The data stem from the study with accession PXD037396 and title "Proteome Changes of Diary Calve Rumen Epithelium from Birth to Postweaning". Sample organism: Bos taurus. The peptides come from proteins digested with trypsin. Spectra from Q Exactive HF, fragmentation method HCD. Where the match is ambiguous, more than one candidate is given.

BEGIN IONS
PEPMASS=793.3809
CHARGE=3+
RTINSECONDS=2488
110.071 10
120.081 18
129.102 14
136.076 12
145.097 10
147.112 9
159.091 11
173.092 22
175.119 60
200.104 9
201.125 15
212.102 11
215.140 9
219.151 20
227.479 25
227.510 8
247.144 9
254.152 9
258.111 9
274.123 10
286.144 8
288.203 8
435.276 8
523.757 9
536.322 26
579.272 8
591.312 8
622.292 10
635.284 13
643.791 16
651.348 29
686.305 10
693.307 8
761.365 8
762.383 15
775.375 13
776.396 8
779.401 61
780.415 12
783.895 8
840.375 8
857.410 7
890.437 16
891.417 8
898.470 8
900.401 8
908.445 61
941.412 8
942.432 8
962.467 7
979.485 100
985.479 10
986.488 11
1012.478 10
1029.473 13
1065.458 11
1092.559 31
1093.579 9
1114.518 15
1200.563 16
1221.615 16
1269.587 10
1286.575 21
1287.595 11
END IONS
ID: ATGR[+0.9840]GEHFTAQELAEQDTFLR [90%]
Elemental formula: C102H156N30O36
Precursor error: -3.8 ppm
Intensity explained: 61%
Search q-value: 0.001
Species: Bos taurus
Order taken from the database: A1-T2, G3-A10
Annotated peaks:
979.485 y8
908.445 y7
779.401 y6
175.119 y1
1092.559 y9
651.348 y5
536.322 y4
173.092 b2
1286.575 b12
120.081 F immonium
890.437 y7-H2O
1221.615 y10
643.791 b12++
762.383 y6-NH3
1029.473 b10
635.284 b12-NH3++
212.102 b3-H2O
145.097 a2
110.071 H immonium
200.104 AQ internal
288.203 y2
435.276 y3
891.417 y7-NH3
941.412 b9-NH3
840.375 b8-NH3
579.272 b11++
693.307 b7-NH3
962.467 y8-NH3